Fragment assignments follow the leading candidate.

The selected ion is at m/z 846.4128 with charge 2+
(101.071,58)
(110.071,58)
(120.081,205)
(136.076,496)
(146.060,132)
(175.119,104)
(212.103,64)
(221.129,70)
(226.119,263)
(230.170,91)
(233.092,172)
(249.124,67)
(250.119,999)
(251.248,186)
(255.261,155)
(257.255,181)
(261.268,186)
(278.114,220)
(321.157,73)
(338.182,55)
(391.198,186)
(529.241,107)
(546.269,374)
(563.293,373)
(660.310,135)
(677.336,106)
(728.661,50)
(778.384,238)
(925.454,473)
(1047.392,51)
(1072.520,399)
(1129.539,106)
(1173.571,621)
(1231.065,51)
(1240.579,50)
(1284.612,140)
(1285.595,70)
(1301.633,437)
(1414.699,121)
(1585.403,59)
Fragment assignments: 175.12 -> y_1 +R; 338.18 -> y_2 +Y; 563.29 -> y_4 +PQ; 677.34 -> y_5 +N; 778.38 -> y_6 +T; 925.45 -> y_7 +F; 1072.52 -> y_8 +F; 1173.57 -> y_9 +T; 1301.63 -> y_10 +Q; 1414.70 -> y_11 +L; 278.11 -> b_2 +NY; 391.20 -> b_3 +L; 1129.54 -> b_9; 321.16 -> y_2-NH3; 546.27 -> y_4-NH3; 660.31 -> y_5-NH3; 1284.61 -> y_10-NH3; 250.12 -> a_2; 212.10 -> int NP; 221.13 -> int TF-CO; 226.12 -> int PQ; 249.12 -> int TF; 101.07 -> imm. Q; 120.08 -> imm. F; 136.08 -> imm. Y
Suggested sequence: NYLQTFFTNPQYR - 99%
Formula: C79H110N20O22; Precursor mass error: +0.4 ppm; Matched intensity: 80%; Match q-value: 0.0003; Organism: Mytilus galloprovincialis

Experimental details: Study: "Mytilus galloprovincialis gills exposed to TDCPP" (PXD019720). In terms of species, the sample is from Mytilus galloprovincialis. Sample details: run type: fraction series; material: gills; mixed conditions: control, solvent control (acetone) and TDCPP 10 µg/L at 7 and 28 days; extract: high pH reversed-phase peptide fraction; fraction: fraction 5. The peptides come from proteins digested with trypsin. The mass spectrometer was LTQ Orbitrap Elite.